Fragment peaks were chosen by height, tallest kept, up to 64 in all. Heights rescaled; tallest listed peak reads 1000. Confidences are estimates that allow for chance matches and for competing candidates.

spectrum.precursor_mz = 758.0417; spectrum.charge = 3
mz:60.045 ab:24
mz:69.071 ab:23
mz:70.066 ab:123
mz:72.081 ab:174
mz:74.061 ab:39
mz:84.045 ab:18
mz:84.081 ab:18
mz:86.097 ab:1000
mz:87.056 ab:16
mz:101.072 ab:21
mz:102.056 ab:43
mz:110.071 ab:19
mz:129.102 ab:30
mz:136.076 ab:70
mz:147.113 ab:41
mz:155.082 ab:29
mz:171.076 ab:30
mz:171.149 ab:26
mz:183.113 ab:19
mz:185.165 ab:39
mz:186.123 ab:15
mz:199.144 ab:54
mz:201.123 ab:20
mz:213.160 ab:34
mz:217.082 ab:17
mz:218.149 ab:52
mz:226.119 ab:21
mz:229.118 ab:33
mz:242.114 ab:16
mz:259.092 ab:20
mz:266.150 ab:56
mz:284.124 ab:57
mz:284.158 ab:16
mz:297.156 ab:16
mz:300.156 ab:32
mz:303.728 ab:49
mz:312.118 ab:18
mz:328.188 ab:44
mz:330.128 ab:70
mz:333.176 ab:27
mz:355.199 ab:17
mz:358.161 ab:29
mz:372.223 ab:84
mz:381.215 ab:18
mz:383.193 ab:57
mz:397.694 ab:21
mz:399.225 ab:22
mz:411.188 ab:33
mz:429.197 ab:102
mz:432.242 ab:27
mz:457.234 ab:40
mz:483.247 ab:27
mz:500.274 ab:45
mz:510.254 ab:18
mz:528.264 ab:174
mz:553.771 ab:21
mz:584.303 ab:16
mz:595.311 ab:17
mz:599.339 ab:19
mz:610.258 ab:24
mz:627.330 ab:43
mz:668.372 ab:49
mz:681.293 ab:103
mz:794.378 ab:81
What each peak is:
mz,ion
60.045,imm. S
70.066,imm. P
72.081,imm. V
74.061,y_1 2+
84.045,imm. E-H2O
84.081,imm. K-NH3
86.097,imm. L/I
102.056,imm. E
110.071,imm. H
129.102,y_1-H2O
136.076,imm. Y
147.113,y_1
155.082,internal PG
201.123,y_2-NH3
218.149,y_2
226.119,internal APG
229.118,internal EV
284.124,internal PGE
333.176,y_3
358.161,internal EVE
383.193,internal PGEV
397.694,b_9 2+
432.242,y_4
553.771,y_10 2+
595.311,y_5
610.258,b_7
681.293,b_8
794.378,b_9
Best match: AAHDSGAAIISTAPGEVEYVDAK - 0.90
Matched intensity: 62%; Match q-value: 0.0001; Protein: DNA-directed RNA polymerase subunit beta (rpoB, A0A3F3HHE0); Neutral mass: 2271.103 Da; Residues whose order the peaks leave open: A1-A7, I10-A13, P14-E18

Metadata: Material from Fructobacillus tropaeoli was analysed. The study examines how the lactic acid bacterium Fructobacillus tropaeoli CRL 2034 makes selenoproteins. Cells were grown with 0 or 5 ppm selenium, and their cell-free extracts were separated by size-exclusion chromatography with selenium detection by ICP-MS. The main selenium peak was then digested and analysed by shotgun proteomics. Sample conditions: strain: CRL 2034; material: cell-free extract; medium: MRSf; time: 24 h growth; extract: size-exclusion chromatography selenium peak fraction, trypsin digest. The enzyme used for digestion was trypsin. The fragmentation method was HCD, and the measurements were made on Q Exactive HF.